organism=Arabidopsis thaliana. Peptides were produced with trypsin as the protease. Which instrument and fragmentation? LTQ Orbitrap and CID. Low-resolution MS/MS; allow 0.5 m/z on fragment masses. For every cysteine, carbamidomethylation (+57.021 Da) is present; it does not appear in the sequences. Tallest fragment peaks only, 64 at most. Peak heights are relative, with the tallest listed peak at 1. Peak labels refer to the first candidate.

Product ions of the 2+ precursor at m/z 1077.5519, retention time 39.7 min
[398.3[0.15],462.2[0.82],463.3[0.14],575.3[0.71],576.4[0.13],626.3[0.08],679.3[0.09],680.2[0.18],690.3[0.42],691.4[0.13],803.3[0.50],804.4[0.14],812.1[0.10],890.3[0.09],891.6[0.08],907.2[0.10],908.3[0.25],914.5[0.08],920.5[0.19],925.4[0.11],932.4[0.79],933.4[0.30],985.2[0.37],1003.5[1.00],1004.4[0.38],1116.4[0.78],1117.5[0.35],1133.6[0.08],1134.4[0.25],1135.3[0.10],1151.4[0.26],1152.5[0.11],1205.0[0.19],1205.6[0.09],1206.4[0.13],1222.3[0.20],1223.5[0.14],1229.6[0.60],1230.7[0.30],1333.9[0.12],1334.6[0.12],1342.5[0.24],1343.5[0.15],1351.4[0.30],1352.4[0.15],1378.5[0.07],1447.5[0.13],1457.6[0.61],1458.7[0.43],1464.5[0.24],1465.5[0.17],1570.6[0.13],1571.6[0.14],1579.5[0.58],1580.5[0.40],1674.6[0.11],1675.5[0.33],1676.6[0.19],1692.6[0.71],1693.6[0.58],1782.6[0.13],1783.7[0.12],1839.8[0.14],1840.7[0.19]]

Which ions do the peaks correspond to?
y4 462.2; y5 575.3; y6 690.3; y7 803.3; y8 932.4; y9 1003.5; y10 1116.4; y11 1229.6; y12 1342.5; y13 1457.6; y14 1570.6; y16 1782.6; y17 1839.8; y17 2+ 920.5; y18 2+ 985.2; b8 812.1; b9 925.4; b11 1151.4; b12 1222.3; b13 1351.4; b14 1464.5; b15 1579.5; b16 1692.6; y8-H2O 914.5; b7-H2O 679.3; b7-NH3 680.2; b9-H2O 907.2; b9-NH3 908.3; b11-H2O 1133.6; b11-NH3 1134.4; b14-NH3 1447.5; y4 isotope 463.3; y5 isotope 576.4; y6 isotope 691.4; y7 isotope 804.4; y8 isotope 933.4; y9 isotope 1004.4; y10 isotope 1117.5; b11-NH3 isotope 1135.3; b11 isotope 1152.5; b12 isotope 1223.5; y11 isotope 1230.7; y12 isotope 1343.5; b13 isotope 1352.4; y13 isotope 1458.7; b14 isotope 1465.5; y14 isotope 1571.6; b15 isotope 1580.5; b16 isotope 1693.6; y16 isotope 1783.7; y17 isotope 1840.7

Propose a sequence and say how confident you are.
NAEGPDIDIILAEIDLPM(ox)AK
P(correct): 98%

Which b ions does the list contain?
b8, b9, b11, b12, b13, b14, b15 and b16.

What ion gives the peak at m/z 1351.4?
Ion: b13. m/z: 1351.4. Corresponds to the first 13 residues (NAEGPDIDIILAE), charge 1+.

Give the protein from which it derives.
Two-component response regulator-like APRR1 (APRR1, Q9LKL2), residues 59 to 78 (other genes whose proteins hold it: 1).